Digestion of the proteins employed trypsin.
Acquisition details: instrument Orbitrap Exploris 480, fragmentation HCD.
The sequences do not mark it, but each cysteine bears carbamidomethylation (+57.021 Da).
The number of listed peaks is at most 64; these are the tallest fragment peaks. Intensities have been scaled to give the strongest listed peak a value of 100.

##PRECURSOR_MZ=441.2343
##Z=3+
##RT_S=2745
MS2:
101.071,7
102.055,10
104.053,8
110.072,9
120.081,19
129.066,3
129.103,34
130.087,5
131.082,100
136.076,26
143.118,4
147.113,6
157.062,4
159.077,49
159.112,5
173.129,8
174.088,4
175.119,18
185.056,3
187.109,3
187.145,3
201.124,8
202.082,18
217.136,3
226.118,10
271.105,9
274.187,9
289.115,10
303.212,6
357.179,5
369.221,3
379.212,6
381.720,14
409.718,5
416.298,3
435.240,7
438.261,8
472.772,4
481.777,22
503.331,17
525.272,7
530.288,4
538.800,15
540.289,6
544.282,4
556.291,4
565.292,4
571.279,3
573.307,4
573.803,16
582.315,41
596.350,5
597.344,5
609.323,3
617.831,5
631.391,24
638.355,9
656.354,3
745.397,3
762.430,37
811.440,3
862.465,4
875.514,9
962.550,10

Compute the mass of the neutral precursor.
The calculation (m/z − 1.00728) × 3 returns 1320.681 Da.

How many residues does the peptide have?
The peptide has 12 residues.

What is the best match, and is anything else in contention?
SASNSLMQSLKR
Conf.: 99%

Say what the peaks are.
immonium Q = 101.071; immonium M = 104.053; a2 = 131.082; b2 = 159.077; int(SL-CO) = 173.129; int(SN-CO) = 174.088; y1 = 175.119; int(SL) = 201.124; int(SN) = 202.082; int(SNS-H2O) = 271.105; int(SNS) = 289.115; y2 = 303.212; y6++ = 381.720; y3 = 416.298; y7++ = 438.261; y8-H2O++ = 472.772; y8++ = 481.777; y4 = 503.331; y9-NH3++ = 530.288; y9++ = 538.800; b11-H2O++ = 565.292; y10-H2O++ = 573.307; y10-NH3++ = 573.803; y10++ = 582.315; y11-NH3++ = 609.323; y11++ = 617.831; y5 = 631.391; y6-NH3 = 745.397; y6 = 762.430; y7 = 875.514; y8 = 962.550

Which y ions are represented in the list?
y1, y2, y3, y4, y5, y6, y7, y8, y9, y10 and y11.

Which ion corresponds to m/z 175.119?
Identity of m/z 175.119: y1 - the last residue (R), charge 1+.

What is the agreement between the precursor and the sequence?
Compared with the calculated m/z (441.2346), the error amounts to -0.7 ppm.

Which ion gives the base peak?
Peak at m/z 131.082, assigned a2: the first 2 residues (SA), charge 1+, minus CO.